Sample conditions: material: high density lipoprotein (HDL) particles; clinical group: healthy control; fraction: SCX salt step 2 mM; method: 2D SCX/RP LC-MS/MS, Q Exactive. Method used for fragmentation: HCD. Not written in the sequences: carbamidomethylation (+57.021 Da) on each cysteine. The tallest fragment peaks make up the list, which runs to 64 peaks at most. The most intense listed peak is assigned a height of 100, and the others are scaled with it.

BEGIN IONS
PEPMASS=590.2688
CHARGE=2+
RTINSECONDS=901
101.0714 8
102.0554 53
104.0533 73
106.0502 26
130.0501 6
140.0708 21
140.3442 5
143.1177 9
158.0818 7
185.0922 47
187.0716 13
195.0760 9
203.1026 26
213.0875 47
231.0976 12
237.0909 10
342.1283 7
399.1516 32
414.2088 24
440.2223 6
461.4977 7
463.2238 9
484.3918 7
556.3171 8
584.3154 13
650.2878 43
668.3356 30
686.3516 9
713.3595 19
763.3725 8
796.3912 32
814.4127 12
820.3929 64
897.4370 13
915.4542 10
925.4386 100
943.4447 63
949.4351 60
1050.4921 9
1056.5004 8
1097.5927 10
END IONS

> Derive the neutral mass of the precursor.
In daltons, 1178.523, from (m/z − 1.00728) × 2.

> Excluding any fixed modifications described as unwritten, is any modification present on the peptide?
No, there is none to report.

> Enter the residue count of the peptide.
The peptide is 10 residues long.

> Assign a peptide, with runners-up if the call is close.
ETEGLRQEMS
Reliability: 0.99

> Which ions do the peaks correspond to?
mz,ion
106.0502,y1
237.0909,y2
650.2878,y5
763.3725,y6
820.3929,y7
949.4351,y8
1050.4921,y9
231.0976,b2
686.3516,b6
814.4127,b7
943.4447,b8
213.0875,b2-H2O
342.1283,b3-H2O
399.1516,b4-H2O
668.3356,b6-H2O
796.3912,b7-H2O
925.4386,b8-H2O
463.2238,b8-H2O(2+)
102.0554,a1
203.1026,a2
915.4542,a8
187.0716,int(EG)
414.2088,int(RQE)
101.0714,imm. Q
104.0533,imm. M